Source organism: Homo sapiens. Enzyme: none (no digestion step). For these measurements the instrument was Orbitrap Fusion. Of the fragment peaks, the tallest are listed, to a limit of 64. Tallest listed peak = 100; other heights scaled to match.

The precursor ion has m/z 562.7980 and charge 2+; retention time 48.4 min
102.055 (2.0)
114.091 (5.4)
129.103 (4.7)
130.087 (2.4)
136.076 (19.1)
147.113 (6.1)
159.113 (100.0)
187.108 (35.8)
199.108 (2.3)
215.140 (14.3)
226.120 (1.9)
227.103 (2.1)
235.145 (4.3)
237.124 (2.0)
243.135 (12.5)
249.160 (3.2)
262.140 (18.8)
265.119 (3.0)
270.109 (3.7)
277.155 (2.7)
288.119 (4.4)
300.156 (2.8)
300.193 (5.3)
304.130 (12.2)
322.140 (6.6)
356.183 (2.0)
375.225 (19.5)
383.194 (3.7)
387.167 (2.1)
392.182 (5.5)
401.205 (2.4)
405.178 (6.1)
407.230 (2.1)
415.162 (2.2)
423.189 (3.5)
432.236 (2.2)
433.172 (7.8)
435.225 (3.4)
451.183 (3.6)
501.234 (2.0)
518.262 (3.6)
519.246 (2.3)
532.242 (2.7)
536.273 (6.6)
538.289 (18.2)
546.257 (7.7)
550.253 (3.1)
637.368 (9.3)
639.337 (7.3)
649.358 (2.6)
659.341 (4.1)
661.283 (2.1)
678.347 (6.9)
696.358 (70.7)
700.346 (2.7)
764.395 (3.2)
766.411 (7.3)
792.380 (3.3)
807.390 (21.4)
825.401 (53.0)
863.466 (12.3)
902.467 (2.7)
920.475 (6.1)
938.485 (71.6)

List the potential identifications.
SVLEGTYLDK (almost certain)

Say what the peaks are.
  102.055 E immonium
  129.103 y1-H2O
  130.087 y1-NH3
  136.076 Y immonium
  147.113 y1
  159.113 a2
  187.108 b2
  215.140 internal LE-CO
  237.124 internal TY-CO
  243.135 internal LE
  249.160 internal YL-CO
  262.140 y2
  265.119 internal TY
  270.109 internal EGT-H2O
  277.155 internal YL
  288.119 internal EGT
  300.156 internal LEG
  300.193 b3
  304.130 internal GTY-H2O
  322.140 internal GTY
  375.225 y3
  392.182 internal YLD
  401.205 internal LEGT
  435.225 internal GTYL
  451.183 internal EGTY
  538.289 y4
  639.337 y5
  678.347 y6-H2O
  696.358 y6
  807.390 y7-H2O
  825.401 y7
  920.475 y8-H2O
  938.485 y8